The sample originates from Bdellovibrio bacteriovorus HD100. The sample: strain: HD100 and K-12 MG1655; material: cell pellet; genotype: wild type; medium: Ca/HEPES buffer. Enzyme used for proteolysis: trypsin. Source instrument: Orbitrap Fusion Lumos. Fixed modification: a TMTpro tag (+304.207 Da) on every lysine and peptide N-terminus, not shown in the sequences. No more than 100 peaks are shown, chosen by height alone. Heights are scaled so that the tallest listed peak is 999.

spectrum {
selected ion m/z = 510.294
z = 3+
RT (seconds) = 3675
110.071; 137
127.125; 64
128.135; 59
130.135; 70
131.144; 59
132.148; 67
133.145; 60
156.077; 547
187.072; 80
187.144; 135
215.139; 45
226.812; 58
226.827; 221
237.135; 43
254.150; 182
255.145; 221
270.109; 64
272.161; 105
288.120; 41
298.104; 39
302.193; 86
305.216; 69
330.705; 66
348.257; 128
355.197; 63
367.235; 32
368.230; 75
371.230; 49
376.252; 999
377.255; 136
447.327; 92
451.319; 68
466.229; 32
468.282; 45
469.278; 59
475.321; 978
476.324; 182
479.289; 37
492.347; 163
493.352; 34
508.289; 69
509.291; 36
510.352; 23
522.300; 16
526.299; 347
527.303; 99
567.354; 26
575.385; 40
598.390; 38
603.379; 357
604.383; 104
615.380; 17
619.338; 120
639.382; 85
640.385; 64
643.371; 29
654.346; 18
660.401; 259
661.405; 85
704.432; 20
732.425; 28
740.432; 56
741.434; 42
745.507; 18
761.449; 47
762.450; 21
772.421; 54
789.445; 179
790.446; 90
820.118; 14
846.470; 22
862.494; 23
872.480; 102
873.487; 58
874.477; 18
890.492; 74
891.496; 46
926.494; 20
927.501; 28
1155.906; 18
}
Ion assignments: 156.077 (y(1)), 255.145 (y(2)), 368.230 (y(3)), 469.278 (y(4)), 526.299 (y(5)), 639.382 (y(6)), 740.432 (y(7)), 926.494 (y(9)), 376.252 (b(1)), 475.321 (b(2)), 603.379 (b(3)), 660.401 (b(4)), 789.445 (b(5)), 890.492 (b(6)), 237.135 (y(2)-H2O), 508.289 (y(5)-H2O), 643.371 (b(4)-NH3), 772.421 (b(5)-NH3), 872.480 (b(6)-H2O), 348.257 (a(1)), 447.327 (a(2)), 575.385 (a(3)), 761.449 (a(5)), 862.494 (a(6)), 187.072 (internal GE), 187.144 (internal TI-CO), 215.139 (internal TI), 254.150 (internal TIG-H2O), 270.109 (internal GET-H2O), 272.161 (internal TIG), 288.120 (internal GET), 371.230 (internal GTLV), 110.071 (immonium H), 305.216 (intact tag), 127.125 (tag reporter), 128.135 (tag reporter), 130.135 (tag reporter), 131.144 (tag reporter), 132.148 (tag reporter), 133.145 (tag reporter), 377.255 (b(1) 13C), 476.324 (b(2) 13C), 509.291 (y(5)-H2O 13C), 527.303 (y(5) 13C), 604.383 (b(3) 13C), 640.385 (y(6) 13C), 661.405 (b(4) 13C), 741.434 (y(7) 13C), 762.450 (a(5) 13C), 790.446 (b(5) 13C), 873.487 (b(6)-H2O 13C), 891.496 (b(6) 13C)
Plausible peptides: {"AVQGETIGTLVH": "confident"}
Modifications: only the fixed ones | Chemical formula: C61[13C]7H114N16[15N]2O21 | Theoretical neutral mass: 1527.8581 Da | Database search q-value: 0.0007 | Organism: Bdellovibrio bacteriovorus | Neutral mass: 1527.860 Da | Order not fixed by the main ion series: none